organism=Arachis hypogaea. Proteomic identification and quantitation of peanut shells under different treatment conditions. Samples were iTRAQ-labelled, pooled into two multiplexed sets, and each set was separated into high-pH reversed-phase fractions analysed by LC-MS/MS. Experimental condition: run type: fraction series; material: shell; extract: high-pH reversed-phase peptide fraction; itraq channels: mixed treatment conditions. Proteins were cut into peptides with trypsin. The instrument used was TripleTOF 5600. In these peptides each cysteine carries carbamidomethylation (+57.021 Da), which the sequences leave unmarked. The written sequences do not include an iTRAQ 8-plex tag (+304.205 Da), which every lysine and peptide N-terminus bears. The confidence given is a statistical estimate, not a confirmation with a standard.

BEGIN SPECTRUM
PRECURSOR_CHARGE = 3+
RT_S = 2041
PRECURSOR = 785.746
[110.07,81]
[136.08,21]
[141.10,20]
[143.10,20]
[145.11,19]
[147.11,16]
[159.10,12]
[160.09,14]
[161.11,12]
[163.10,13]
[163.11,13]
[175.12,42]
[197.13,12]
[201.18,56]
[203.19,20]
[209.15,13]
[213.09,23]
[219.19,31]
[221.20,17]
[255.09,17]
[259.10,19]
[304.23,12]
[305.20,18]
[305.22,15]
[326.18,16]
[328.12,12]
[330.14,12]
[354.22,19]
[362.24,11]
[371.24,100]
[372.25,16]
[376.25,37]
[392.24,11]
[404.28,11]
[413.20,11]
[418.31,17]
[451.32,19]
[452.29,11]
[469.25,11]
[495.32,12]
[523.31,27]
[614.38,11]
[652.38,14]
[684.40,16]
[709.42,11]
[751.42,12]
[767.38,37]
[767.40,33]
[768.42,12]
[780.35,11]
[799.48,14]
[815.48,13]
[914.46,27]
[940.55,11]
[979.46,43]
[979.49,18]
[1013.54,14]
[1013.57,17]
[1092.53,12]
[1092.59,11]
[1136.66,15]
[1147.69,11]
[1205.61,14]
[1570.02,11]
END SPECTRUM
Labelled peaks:
y(1) +R	175.12
y(3) +PV	371.24
y(6) +VVD	684.40
y(8) +DD	914.46
y(9) +V	1013.54
b(1) +A	376.25
b(2) +F	523.31
b(4) +ED	767.40
b(6) +PD	979.46
b(7) +I	1092.53
b(8) +I	1205.61
y(3)-NH3	354.22
y(4)-NH3	469.25
a(2)	495.32
imm. H	110.07
Candidate: AFEDPDIIHVDDVVDPVR
Estimated probability: 0.99
Mods: only the fixed ones
Elemental formula: C98[13C]7H163N26[15N]O34
Matched intensity: 38%
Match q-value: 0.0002
Protein match: Obg-like ATPase 1 (Ahy_B04g069871, A0A444ZDX5)
Protein's organism: Arachis hypogaea
Observed mass: 2354.216 Da